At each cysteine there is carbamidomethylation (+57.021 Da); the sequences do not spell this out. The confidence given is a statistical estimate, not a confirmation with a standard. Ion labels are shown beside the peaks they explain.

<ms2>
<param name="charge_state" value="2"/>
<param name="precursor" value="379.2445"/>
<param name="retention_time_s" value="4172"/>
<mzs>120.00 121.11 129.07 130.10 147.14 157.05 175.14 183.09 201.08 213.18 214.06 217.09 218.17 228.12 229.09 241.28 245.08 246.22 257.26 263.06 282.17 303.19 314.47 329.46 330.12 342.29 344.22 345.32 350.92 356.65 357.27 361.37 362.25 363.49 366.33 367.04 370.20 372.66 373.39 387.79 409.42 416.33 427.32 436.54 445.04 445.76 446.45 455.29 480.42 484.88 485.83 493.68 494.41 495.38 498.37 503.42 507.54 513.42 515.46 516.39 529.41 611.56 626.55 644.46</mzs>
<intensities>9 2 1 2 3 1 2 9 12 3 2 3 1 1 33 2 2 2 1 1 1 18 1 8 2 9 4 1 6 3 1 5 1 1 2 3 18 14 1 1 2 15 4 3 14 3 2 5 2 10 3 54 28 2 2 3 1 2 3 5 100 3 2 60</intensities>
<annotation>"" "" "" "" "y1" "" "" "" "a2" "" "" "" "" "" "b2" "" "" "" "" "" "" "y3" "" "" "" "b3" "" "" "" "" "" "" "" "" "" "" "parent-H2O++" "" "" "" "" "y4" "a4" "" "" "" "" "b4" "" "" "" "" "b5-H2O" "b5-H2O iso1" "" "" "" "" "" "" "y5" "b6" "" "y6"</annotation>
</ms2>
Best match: IDLIGVK
Probability: 99%
PTMs: none
Monoisotopic mass: 756.4745 Da
Precursor mass error: -0.1 ppm
Bond coverage: 5 of 6
Organism: Bacillus subtilis
Neutral mass: 756.474 Da
Residues whose order the peaks leave open: G5-V6

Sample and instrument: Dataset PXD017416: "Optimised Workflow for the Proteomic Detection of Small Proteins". The sample material stems from Bacillus subtilis subsp. subtilis str. 168. Sample details: strain: 168 trp+; material: cells; extract: trypsin digest; method: LTQ Orbitrap Elite, CID. The digesting enzyme was trypsin. Fragmented by CID. Fragments were measured at unit resolution, so match them within 0.5 m/z.